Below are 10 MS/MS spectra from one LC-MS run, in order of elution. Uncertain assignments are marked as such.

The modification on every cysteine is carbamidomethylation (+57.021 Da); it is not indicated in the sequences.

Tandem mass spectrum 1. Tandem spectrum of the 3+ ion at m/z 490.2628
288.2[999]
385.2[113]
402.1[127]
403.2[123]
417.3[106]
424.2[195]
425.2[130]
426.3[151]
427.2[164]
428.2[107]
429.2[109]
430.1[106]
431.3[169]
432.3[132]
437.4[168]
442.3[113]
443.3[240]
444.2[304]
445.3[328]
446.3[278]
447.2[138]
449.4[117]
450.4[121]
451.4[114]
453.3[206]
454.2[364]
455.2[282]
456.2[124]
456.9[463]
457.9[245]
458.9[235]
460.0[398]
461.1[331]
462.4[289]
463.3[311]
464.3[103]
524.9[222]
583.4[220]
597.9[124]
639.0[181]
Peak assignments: no ion series assigned
Call: no peptide assigned
Precursor neutral mass: 1467.767 Da

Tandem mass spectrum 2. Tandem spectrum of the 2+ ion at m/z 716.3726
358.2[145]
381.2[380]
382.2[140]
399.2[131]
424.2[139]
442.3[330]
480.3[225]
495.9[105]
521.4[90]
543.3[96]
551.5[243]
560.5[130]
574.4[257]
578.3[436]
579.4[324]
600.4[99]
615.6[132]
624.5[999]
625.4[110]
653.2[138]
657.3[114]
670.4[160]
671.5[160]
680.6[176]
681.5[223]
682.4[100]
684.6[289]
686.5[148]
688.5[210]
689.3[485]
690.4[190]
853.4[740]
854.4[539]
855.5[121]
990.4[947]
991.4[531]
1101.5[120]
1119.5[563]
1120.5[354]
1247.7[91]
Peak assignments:
358.2 y4
521.4 y5 +Y
578.3 y6 +G
853.4 y8 +FQ
990.4 y9 +H
495.9 y9++
1119.5 y10 +E
560.5 y10++
1247.7 y11 +K
624.5 y11++
442.3 b4
689.3 y7-NH3
1101.5 y10-H2O
424.2 b4-H2O
551.5 y10-H2O++ or a5
690.4 y7-NH3 M+1
991.4 y9 M+1
1120.5 y10 M+1
Call: ALKEHFQGYGGPK 0.99
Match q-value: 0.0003 | From protein: Importin N-terminal domain-containing protein (TCDM_07317, V5BAA2) | Organism: Trypanosoma cruzi | Precursor neutral mass: 1430.731 Da

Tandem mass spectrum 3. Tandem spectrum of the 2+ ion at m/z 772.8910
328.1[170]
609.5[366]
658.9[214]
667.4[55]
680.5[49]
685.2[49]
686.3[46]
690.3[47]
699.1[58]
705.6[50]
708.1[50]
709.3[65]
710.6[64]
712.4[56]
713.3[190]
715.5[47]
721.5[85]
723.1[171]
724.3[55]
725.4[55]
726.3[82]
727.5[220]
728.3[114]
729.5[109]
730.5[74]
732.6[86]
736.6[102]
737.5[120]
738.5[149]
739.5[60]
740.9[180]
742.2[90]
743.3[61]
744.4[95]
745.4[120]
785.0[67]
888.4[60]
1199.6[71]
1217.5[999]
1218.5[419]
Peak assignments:
888.4 y7
1217.5 y10 +PTM
609.5 y10++
658.9 y11++ +V
328.1 b3 +NNV
1199.6 y10-H2O
1218.5 y10 M+1
Call: NNVPTMNQEELKK 0.85
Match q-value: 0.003 | Precursor neutral mass: 1543.767 Da

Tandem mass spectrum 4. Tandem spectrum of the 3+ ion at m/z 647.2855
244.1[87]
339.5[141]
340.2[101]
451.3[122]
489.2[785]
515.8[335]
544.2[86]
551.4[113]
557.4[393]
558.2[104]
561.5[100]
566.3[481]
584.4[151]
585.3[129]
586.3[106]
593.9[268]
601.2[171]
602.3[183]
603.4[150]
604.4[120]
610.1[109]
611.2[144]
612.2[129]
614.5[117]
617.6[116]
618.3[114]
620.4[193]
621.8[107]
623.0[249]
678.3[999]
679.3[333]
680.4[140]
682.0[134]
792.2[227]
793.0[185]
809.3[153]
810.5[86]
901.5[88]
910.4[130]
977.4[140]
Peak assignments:
678.3 y5
809.3 y6 +M
910.4 y7 +T
901.5 b7
451.3 b7++
515.8 b8++ +E
566.3 b9++ +T
557.4 b9-H2O++
623.0 b10-H2O++
679.3 y5 M+1
810.5 y6 M+1
Call: HRYPSMEETMPENYR 0.90
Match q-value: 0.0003 | From protein: pyruvate, phosphate dikinase (TCDM_00696, V5BBD4) | Organism: Trypanosoma cruzi | Precursor neutral mass: 1938.835 Da

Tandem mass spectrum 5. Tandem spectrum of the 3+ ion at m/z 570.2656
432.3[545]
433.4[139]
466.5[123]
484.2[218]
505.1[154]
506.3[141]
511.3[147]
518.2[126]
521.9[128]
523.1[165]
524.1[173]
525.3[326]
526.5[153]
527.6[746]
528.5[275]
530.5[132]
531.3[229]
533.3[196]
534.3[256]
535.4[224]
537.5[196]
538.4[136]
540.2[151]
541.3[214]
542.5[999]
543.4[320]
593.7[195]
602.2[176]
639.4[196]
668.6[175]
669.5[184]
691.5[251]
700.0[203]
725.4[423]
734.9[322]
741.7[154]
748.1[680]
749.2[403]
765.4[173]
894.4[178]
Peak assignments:
432.3 y3 +PCR
531.3 y4 +V
691.5 y5 +C
466.5 b8++
639.4 b11++ +SCV
Call: ILQCSELSSCVPCR 0.90
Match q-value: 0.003 | From protein: Mitochondrial RNA binding complex 1 subunit (TCDM_03925, V5BHU4) | Organism: Trypanosoma cruzi | Precursor neutral mass: 1707.775 Da

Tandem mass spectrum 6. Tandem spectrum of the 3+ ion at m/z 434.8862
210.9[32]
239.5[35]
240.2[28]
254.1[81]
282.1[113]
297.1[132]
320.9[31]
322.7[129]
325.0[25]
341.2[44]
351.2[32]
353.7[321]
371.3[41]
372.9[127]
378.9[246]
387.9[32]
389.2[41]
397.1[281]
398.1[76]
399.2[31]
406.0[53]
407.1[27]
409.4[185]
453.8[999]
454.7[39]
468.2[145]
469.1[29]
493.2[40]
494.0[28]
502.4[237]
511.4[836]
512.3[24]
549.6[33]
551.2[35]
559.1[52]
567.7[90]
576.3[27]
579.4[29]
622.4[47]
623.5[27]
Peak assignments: no ion series assigned
Call: no peptide assigned
Precursor neutral mass: 1301.637 Da

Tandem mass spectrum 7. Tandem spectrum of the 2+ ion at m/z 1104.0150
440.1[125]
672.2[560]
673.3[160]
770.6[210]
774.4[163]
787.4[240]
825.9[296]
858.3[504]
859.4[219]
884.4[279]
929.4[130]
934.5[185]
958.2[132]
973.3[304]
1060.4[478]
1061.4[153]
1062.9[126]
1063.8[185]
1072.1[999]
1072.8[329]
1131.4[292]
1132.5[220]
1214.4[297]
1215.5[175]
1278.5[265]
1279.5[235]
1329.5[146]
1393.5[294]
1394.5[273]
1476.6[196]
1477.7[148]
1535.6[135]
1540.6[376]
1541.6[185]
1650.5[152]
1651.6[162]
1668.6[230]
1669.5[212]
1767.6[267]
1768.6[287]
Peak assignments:
672.2 y5
787.4 y6 +D
858.3 y7 +A
973.3 y8 +D
1060.4 y9 +S
1131.4 y10 +A
1278.5 y11 +M[Oxidation]
1393.5 y12 +D
1540.6 y13 +F
1668.6 y14 +Q
1767.6 y15 +V
884.4 y15++
440.1 b4
929.4 b8
1535.6 b14
825.9 y14-H2O++
673.3 y5 M+1
859.4 y7 M+1
1061.4 y9 M+1
1132.5 y10 M+1
1279.5 y11 M+1
1394.5 y12 M+1
1541.6 y13 M+1
1669.5 y14 M+1
1768.6 y15 M+1
Call: INLVVQFDM[Oxidation]ASDADSCLHR 0.99
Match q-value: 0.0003 | From protein: RNA helicase (TCDM_04204, V5B1V6) | Organism: Trypanosoma cruzi | Precursor neutral mass: 2206.015 Da

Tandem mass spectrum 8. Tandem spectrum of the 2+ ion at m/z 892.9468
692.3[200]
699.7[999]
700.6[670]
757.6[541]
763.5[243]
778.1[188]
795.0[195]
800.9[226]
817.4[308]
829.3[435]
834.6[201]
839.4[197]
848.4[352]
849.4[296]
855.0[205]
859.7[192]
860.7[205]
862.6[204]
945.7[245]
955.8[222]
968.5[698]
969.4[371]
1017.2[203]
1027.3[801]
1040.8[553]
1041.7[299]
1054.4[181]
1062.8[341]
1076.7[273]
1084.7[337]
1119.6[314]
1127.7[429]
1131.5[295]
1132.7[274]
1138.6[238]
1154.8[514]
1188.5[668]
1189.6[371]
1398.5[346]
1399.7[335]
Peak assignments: no ion series assigned
Call: no reliable match
Precursor neutral mass: 1783.879 Da

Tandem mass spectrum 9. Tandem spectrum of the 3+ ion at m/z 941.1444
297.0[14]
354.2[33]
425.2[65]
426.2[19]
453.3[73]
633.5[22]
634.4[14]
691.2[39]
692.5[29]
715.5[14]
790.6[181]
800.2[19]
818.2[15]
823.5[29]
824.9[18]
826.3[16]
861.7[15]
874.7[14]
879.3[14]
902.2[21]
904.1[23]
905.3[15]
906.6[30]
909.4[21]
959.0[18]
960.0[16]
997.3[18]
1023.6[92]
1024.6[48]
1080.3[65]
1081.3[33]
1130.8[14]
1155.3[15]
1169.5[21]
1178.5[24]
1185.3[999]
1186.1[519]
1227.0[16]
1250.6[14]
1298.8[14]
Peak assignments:
691.2 y12++
1023.6 y18++
1080.3 y19++ +L
1185.3 y21++ +PL
790.6 y21+++
823.5 y22+++ +V
354.2 b4
453.3 b5 +V
425.2 a5
Call: [Gln->pyro-Glu]-QQGGVPLLECSAAFNPIDAQKEPQLK 0.90
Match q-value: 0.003 | From protein: Chorein N-terminal domain-containing protein (TCDM_08064, V5BHK6) | Organism: Trypanosoma cruzi | Precursor neutral mass: 2820.411 Da

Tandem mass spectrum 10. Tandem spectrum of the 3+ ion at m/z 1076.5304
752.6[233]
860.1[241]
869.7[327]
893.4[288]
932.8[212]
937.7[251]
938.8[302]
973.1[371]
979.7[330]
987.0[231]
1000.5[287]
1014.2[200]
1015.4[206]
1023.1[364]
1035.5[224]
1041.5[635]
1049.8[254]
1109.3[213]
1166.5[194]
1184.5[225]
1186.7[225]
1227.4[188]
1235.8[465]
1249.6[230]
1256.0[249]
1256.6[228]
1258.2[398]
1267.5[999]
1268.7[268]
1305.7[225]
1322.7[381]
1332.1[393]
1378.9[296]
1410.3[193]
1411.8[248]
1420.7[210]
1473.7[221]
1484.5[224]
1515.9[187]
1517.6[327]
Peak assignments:
1184.5 y10
1267.5 y24++
1410.3 y27++ +SAQ
1420.7 b14
937.7 b19++
987.0 b20++ +V
1166.5 y10-H2O
Call: VPIVSAQPHM[Oxidation]GVGMGTHSAVALGGFQDFCLK 0.55 or VPIVSAQPHMGVGM[Oxidation]GTHSAVALGGFQDFCLK 0.35
Localization is not certain.
From protein: RNA helicase (TCDM_04204, V5B1V6) | Organism: Trypanosoma cruzi | Precursor neutral mass: 3226.569 Da

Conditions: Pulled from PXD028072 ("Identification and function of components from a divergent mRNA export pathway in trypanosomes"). Source species: Trypanosoma cruzi Dm28c. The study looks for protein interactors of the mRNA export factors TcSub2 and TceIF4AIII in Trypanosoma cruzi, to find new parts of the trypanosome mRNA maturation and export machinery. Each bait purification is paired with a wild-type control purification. Conditions of this sample: strain: Dm28c; treatment: pull-down bait TcSub2. The digesting enzyme was trypsin. Run on LTQ Orbitrap XL ETD. Fragments were measured at unit resolution, so match them within 0.5 m/z.